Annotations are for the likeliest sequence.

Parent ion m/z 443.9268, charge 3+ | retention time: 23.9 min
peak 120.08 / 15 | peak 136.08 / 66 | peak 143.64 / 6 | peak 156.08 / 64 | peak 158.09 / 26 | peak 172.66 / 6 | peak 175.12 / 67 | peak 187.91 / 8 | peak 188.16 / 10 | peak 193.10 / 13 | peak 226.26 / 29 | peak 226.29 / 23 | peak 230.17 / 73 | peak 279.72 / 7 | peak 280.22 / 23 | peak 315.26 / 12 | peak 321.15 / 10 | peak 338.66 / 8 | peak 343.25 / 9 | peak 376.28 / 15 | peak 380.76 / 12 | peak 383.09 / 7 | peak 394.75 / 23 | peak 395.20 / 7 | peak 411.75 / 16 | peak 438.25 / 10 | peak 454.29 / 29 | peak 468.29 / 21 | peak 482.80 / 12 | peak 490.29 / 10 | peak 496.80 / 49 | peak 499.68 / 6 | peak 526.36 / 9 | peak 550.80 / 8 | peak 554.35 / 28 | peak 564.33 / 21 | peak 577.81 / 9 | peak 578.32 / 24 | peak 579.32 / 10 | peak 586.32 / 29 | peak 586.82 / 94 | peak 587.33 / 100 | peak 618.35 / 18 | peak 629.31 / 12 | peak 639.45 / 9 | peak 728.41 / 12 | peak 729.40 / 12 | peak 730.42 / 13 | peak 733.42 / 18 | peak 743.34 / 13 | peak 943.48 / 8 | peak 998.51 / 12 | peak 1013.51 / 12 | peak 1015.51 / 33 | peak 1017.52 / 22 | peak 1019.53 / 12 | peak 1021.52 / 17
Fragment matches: 120.08 [imm. F], 136.08 [imm. Y], 158.09 [y1-NH3], 175.12 [y1], 230.17 [tag ion], 321.15 [y2-NH3], 394.75 [b3^2], 395.20 [y3], 438.25 [prec-NH3^3], 468.29 [b4^2], 496.80 [b5^2], 578.32 [b6^2], 629.31 [y5], 743.34 [y6]
Peptide candidates:
* (+229.16)-K(+229.16)NSFGYR - 98%
Mods: a TMT 6/10/11-plex tag on the N-terminus and a TMT 6/10/11-plex tag on K1 | Chemical formula: C55[13C]8H98N14[15N]2O15 | Mass error: -1.6 ppm | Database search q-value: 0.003 | From protein: La-related protein 4B (LARP4B, Q92615) | Protein positions: 496-502 | Organism: Homo sapiens | Observed mass: 1328.759 Da | Order taken from the database: none

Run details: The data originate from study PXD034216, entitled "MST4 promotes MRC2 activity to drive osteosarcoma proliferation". In terms of species, the sample is from Homo sapiens. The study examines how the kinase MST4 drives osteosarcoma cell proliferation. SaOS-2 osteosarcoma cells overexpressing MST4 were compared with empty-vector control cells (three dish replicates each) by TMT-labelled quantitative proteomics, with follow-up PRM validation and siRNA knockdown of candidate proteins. Conditions of this sample: strain: SaOS-2; material: osteosarcoma cells; tmt mix: MST4 overexpression and empty vector control, three replicates each. Cleaved with trypsin. Fragment spectra were generated by HCD and measured on Orbitrap Fusion.